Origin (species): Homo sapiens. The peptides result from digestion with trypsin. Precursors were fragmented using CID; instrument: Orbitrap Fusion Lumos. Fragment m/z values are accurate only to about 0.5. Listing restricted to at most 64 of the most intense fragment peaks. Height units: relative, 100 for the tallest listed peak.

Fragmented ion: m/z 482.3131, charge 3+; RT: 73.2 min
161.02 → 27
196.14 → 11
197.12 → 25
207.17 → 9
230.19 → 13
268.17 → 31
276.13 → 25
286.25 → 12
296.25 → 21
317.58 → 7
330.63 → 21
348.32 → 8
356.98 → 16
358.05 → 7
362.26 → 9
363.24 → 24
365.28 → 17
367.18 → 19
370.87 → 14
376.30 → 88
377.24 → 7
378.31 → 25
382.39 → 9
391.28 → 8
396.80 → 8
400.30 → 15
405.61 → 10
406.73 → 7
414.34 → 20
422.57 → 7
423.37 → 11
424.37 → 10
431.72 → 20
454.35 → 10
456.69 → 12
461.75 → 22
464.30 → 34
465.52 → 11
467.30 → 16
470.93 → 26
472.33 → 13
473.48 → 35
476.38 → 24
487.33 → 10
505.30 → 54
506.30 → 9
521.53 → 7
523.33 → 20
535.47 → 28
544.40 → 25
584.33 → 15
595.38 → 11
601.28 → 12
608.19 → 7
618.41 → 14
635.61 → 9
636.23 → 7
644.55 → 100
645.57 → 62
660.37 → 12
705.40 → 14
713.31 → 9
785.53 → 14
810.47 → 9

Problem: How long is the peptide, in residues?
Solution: Residue count: 8.

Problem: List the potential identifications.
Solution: [TMT6plex]-RILQSLEK[TMT6plex]
ID confidence: firm
Alternatives: none close

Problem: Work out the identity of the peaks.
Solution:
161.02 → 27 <unknown>
196.14 → 11 <unknown>
197.12 → 25 <unknown>
207.17 → 9 <unknown>
230.19 → 13 <unknown>
268.17 → 31 <unknown>
276.13 → 25 <unknown>
286.25 → 12 <unknown>
296.25 → 21 <unknown>
317.58 → 7 <unknown>
330.63 → 21 <unknown>
348.32 → 8 <unknown>
356.98 → 16 <unknown>
358.05 → 7 <unknown>
362.26 → 9 <unknown>
363.24 → 24 <unknown>
365.28 → 17 <unknown>
367.18 → 19 <unknown>
370.87 → 14 <b4++>
376.30 → 88 <y1+>
377.24 → 7 <y1+ isotope>
378.31 → 25 <unknown>
382.39 → 9 <unknown>
391.28 → 8 <unknown>
396.80 → 8 <unknown>
400.30 → 15 <unknown>
405.61 → 10 <unknown>
406.73 → 7 <unknown>
414.34 → 20 <b5++>
422.57 → 7 <unknown>
423.37 → 11 <unknown>
424.37 → 10 <unknown>
431.72 → 20 <unknown>
454.35 → 10 <unknown>
456.69 → 12 <unknown>
461.75 → 22 <unknown>
464.30 → 34 <unknown>
465.52 → 11 <unknown>
467.30 → 16 <unknown>
470.93 → 26 <b6++>
472.33 → 13 <unknown>
473.48 → 35 <y6++>
476.38 → 24 <unknown>
487.33 → 10 <y2-H2O+>
505.30 → 54 <y2+>
506.30 → 9 <y2+ isotope>
521.53 → 7 <y7-H2O++>
523.33 → 20 <unknown>
535.47 → 28 <b7++>
544.40 → 25 <unknown>
584.33 → 15 <unknown>
595.38 → 11 <b3-NH3+>
601.28 → 12 <unknown>
608.19 → 7 <unknown>
618.41 → 14 <y3+>
635.61 → 9 <unknown>
636.23 → 7 <unknown>
644.55 → 100 <unknown>
645.57 → 62 <unknown>
660.37 → 12 <unknown>
705.40 → 14 <y4+>
713.31 → 9 <unknown>
785.53 → 14 <unknown>
810.47 → 9 <unknown>